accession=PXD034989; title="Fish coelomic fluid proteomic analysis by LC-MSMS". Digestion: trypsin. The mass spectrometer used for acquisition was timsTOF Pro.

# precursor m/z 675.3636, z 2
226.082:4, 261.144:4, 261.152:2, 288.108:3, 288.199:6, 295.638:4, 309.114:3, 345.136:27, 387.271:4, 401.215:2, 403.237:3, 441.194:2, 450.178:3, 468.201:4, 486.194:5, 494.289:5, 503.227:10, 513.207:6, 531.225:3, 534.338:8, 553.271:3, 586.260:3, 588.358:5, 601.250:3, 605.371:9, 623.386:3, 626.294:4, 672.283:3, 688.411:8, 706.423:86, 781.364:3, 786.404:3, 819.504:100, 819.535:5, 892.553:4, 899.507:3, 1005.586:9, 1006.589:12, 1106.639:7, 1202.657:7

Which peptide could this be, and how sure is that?
ENTWLTAFVLR, probability 0.99

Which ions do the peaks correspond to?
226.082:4 [b2-H2O], 261.144:4 [unknown], 261.152:2 [unknown], 288.108:3 [unknown], 288.199:6 [y2], 295.638:4 [unknown], 309.114:3 [unknown], 345.136:27 [b3], 387.271:4 [y3], 401.215:2 [int. TWL], 403.237:3 [unknown], 441.194:2 [unknown], 450.178:3 [unknown], 468.201:4 [unknown], 486.194:5 [unknown], 494.289:5 [y8-H2O²⁺], 503.227:10 [a4], 513.207:6 [b4-H2O], 531.225:3 [b4], 534.338:8 [y4], 553.271:3 [unknown], 586.260:3 [unknown], 588.358:5 [y5-NH3], 601.250:3 [unknown], 605.371:9 [y5], 623.386:3 [unknown], 626.294:4 [b5-H2O], 672.283:3 [unknown], 688.411:8 [y6-H2O], 706.423:86 [y6], 781.364:3 [unknown], 786.404:3 [unknown], 819.504:100 [y7], 819.535:5 [unknown], 892.553:4 [unknown], 899.507:3 [unknown], 1005.586:9 [y8], 1006.589:12 [unknown], 1106.639:7 [y9], 1202.657:7 [y10-H2O]

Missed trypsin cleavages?
Missed cleavages: none.